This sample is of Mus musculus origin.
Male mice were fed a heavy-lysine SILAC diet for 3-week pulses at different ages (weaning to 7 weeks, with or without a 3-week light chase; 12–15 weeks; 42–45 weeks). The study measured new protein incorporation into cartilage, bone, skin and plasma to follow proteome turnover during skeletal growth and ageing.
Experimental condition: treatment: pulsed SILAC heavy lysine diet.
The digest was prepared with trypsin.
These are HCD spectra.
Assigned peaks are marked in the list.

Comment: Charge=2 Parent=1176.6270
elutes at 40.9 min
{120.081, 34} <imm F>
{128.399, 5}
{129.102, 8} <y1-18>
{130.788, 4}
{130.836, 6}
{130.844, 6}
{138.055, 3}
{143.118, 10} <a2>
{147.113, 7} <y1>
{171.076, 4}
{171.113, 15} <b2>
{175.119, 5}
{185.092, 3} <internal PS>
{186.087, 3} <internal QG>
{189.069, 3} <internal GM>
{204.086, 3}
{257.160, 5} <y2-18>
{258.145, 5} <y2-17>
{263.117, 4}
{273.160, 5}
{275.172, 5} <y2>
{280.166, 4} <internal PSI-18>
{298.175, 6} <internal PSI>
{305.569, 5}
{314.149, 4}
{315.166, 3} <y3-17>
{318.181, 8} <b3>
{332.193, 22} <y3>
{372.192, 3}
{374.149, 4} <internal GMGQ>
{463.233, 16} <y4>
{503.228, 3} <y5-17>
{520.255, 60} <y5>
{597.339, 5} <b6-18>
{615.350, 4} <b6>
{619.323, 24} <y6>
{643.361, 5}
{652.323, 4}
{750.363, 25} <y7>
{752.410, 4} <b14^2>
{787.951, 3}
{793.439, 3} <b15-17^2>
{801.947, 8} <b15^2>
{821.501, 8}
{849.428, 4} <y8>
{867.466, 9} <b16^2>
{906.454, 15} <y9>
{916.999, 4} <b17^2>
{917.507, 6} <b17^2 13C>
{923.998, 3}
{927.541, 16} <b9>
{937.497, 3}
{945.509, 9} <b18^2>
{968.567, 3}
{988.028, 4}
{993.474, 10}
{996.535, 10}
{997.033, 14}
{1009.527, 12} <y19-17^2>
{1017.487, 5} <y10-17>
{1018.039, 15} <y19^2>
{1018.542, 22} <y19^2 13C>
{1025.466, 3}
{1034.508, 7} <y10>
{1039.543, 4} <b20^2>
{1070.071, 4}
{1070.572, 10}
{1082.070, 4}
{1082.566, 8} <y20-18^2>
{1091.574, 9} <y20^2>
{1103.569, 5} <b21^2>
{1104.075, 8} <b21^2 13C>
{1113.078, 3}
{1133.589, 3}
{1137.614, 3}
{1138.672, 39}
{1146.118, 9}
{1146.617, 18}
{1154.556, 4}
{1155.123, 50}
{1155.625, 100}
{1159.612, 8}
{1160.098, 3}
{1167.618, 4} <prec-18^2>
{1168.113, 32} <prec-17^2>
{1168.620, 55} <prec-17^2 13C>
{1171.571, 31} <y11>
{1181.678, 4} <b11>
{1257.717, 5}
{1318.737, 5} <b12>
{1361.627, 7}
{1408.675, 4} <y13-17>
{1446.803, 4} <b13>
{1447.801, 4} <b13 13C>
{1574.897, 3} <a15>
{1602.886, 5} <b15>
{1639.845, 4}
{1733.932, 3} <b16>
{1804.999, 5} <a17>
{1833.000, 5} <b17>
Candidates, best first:
1. AVFPSIVGRPR(cit)HQGVMVGMGQK | highly likely
Formula: C103H170N32O27S2
Calculated monoisotopic mass: 2351.2355 Da
Explained intensity: 61%
Bonds covered: 15 of 21
Precursor neutral mass: 2351.239 Da